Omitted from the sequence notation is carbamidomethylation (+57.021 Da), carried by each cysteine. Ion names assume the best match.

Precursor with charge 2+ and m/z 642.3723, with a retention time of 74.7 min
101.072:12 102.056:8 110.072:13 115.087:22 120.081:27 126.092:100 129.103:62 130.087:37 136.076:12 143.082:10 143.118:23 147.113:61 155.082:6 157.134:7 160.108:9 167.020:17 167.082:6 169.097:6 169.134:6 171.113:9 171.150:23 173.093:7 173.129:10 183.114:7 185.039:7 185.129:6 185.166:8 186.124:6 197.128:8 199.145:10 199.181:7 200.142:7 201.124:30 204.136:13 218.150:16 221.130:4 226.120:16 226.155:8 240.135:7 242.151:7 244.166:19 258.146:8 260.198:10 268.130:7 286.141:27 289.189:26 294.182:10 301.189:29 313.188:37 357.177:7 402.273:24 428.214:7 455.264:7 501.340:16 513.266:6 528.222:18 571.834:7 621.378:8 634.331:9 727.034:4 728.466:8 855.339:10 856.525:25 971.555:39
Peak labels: y1 +K (147.113); y2 +A (218.150); y3 +A (289.189); y4 +I (402.273); y5 +V (501.340); y7 +NI (728.466); y9 +GA (856.525); y10 +D (971.555); b3 +[Acetyl]-AAK (313.188); b4 +D (428.214); y1-H2O (129.103); y1-NH3 (130.087); y2-H2O (200.142); y2-NH3 (201.124); b2-H2O (167.082)
Putative peptide: [Acetyl]-AAKDGANIVIAAK (99%)
Modifications: acetylation on the N-terminus
Elemental formula: C56H98N16O18
Calculated mass: 1282.7245 Da
Protein match: Hydroxysteroid dehydrogenase-like protein 2 (HSDL2, Q6YN16)
Organism: Homo sapiens
Order taken from the database: A1-K3, G5-A6, N7-I8

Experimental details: Material from Homo sapiens was analysed. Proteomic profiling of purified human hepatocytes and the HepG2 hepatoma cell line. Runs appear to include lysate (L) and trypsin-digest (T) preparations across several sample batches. Cleaved with trypsin. Fragmentation | HCD.